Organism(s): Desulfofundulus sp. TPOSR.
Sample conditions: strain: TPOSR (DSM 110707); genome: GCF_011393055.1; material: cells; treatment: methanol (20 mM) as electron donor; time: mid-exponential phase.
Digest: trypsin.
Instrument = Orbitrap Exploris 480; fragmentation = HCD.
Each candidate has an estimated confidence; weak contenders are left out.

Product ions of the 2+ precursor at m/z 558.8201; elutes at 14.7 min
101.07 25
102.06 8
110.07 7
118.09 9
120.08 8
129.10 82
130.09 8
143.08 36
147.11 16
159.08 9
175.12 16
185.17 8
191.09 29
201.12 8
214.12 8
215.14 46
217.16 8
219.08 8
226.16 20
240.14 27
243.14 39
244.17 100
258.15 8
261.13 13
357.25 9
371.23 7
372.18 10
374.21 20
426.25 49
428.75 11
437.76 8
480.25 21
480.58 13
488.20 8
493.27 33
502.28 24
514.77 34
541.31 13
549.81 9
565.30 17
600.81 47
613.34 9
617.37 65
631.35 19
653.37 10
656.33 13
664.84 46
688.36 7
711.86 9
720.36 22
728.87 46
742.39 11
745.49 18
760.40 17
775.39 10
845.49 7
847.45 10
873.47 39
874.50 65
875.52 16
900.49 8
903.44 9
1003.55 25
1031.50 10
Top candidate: LEEKPYLPK
Confidence: very strong
Not ruled out: none in contention
Calculated monoisotopic mass: 1115.6227 Da
Precursor mass error: +2.7 ppm
Share of listed intensity explained: 49%
Bonds covered: 7 of 8
Residues the ladder does not order: P5-Y6
Interpreted peaks:
101.07 25 "?"
102.06 8 "imm E"
110.07 7 "?"
118.09 9 "?"
120.08 8 "?"
129.10 82 "y1-H2O"
130.09 8 "y1-NH3"
143.08 36 "?"
147.11 16 "y1"
159.08 9 "?"
175.12 16 "?"
185.17 8 "?"
191.09 29 "?"
201.12 8 "?"
214.12 8 "?"
215.14 46 "a2"
217.16 8 "?"
219.08 8 "?"
226.16 20 "y2-H2O"
240.14 27 "?"
243.14 39 "b2"
244.17 100 "y2"
258.15 8 "?"
261.13 13 "?"
357.25 9 "y3"
371.23 7 "?"
372.18 10 "b3"
374.21 20 "internal-PYL"
426.25 49 "?"
428.75 11 "y7-H2O++"
437.76 8 "y7++"
480.25 21 "?"
480.58 13 "?"
488.20 8 "?"
493.27 33 "y8-H2O++"
502.28 24 "y8++"
514.77 34 "?"
541.31 13 "?"
549.81 9 "precursor-H2O++"
565.30 17 "?"
600.81 47 "?"
613.34 9 "?"
617.37 65 "y5"
631.35 19 "?"
653.37 10 "?"
656.33 13 "?"
664.84 46 "?"
688.36 7 "?"
711.86 9 "?"
720.36 22 "?"
728.87 46 "?"
742.39 11 "b6-H2O"
745.49 18 "?"
760.40 17 "b6"
775.39 10 "?"
845.49 7 "a7"
847.45 10 "?"
873.47 39 "b7"
874.50 65 "y7"
875.52 16 "?"
900.49 8 "?"
903.44 9 "?"
1003.55 25 "y8"
1031.50 10 "?"